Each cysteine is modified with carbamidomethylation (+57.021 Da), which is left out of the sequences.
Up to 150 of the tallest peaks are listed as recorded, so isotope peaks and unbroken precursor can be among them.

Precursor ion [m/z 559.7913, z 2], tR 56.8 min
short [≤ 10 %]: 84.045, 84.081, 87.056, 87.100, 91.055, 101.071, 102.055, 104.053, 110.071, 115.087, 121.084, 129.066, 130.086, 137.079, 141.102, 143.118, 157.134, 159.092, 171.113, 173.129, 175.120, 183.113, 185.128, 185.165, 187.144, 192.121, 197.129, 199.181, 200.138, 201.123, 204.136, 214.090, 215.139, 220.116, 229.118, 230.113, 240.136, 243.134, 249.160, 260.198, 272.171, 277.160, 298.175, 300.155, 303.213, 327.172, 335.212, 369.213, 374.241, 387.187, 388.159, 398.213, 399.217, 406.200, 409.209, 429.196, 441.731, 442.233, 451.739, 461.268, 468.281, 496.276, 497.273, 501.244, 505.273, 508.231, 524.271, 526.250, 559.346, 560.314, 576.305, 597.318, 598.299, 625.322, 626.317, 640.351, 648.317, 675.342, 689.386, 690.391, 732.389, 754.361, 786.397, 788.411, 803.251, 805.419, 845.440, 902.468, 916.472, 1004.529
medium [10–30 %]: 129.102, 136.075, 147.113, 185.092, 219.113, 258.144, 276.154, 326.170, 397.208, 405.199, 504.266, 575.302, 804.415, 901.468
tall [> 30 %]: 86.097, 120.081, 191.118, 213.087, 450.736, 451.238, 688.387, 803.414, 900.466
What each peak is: 147.113: y1+, 276.154: y2+, 405.199: y3+, 504.266: y4+, 575.302: y5+, 688.387: y6+, 803.414: y7+, 900.466: y8+, 450.736: y8++, 524.271: y9++, 219.113: b2+, 129.102: y1-H2O+, 130.086: y1-NH3+, 258.144: y2-H2O+, 387.187: y3-H2O+, 441.731: y8-H2O++, 191.118: a2+, 143.118: int(AV-CO), 157.134: int(LA-CO), 171.113: int(AV), 185.092: int(PD-CO), 185.128: int(LA), 201.123: int(DL-CO), 213.087: int(PD), 229.118: int(DL), 300.155: int(DLA), 326.170: int(PDL), 397.208: int(PDLA), 429.196: int(AVEE), 496.276: int(PDLAV), 625.322: int(PDLAVE), 84.045: imm E-H2O, 84.081: imm K-NH3, 86.097: imm L/I, 102.055: imm E, 120.081: imm F, 87.100: imm L/I isotope, 121.084: imm F isotope, 192.121: a2+ isotope, 214.090: int(PD) isotope, 220.116: b2+ isotope, 277.160: y2+ isotope, 327.172: int(PDL) isotope, 398.213: int(PDLA) isotope, 406.200: y3+ isotope, 442.233: y8-H2O++ isotope, 451.238: y8++ isotope, 451.739: y8++ 2nd isotope, 505.273: y4+ isotope, 576.305: y5+ isotope, 689.386: y6+ isotope, 690.391: y6+ 2nd isotope, 804.415: y7+ isotope, 805.419: y7+ 2nd isotope, 901.468: y8+ isotope, 902.468: y8+ 2nd isotope
Ranked matches:
  AFPDLAVEEK [very strong]
Mods: none | Elemental formula: C51H79N11O17 | Matched intensity: 85% | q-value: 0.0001 | Source protein: Strictosidine synthase conserved region domain-containing protein (100118395, A0A7M7G615) | Neutral mass: 1117.568 Da | Order not shown by the fragments: none

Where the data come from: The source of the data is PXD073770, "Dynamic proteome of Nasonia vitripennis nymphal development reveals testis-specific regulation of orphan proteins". Species: Nasonia vitripennis. Enzymatic digestion was performed using trypsin. Measurements were performed with Q Exactive HF as the instrument.